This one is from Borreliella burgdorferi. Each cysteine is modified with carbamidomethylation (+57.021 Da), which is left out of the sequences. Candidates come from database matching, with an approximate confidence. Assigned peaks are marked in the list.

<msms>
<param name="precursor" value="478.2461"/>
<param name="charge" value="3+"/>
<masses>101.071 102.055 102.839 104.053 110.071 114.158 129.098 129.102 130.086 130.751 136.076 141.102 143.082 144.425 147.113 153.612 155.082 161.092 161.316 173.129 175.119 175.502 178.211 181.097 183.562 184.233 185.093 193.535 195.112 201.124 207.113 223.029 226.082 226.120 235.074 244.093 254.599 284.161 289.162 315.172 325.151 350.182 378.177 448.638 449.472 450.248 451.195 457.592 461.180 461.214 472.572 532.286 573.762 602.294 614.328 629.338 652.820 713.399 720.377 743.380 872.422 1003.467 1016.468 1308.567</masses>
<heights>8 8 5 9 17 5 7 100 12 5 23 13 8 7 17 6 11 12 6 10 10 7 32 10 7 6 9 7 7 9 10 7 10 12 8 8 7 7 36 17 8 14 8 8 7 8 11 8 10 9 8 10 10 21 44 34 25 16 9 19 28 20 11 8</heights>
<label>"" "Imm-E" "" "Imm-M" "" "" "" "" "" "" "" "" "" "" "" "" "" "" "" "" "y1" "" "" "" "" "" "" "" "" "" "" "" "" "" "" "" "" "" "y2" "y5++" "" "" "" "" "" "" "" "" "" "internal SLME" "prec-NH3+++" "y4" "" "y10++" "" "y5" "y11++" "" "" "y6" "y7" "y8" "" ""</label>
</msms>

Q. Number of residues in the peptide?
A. Peptide length = 12 residues.

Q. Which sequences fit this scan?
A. KTSLMENPKN[Deamidated]NR
Confidence in the match: 0.98

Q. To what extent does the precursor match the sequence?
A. That is an error of +1.7 ppm, since the calculated m/z is 478.2453.

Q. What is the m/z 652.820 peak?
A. m/z: 652.820 | Ion: y11++ | Description: the last 11 residues (TSLMENPKNNR), charge 2+

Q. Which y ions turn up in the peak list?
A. y1, y2, y4, y5, y6, y7, y8, y10 and y11.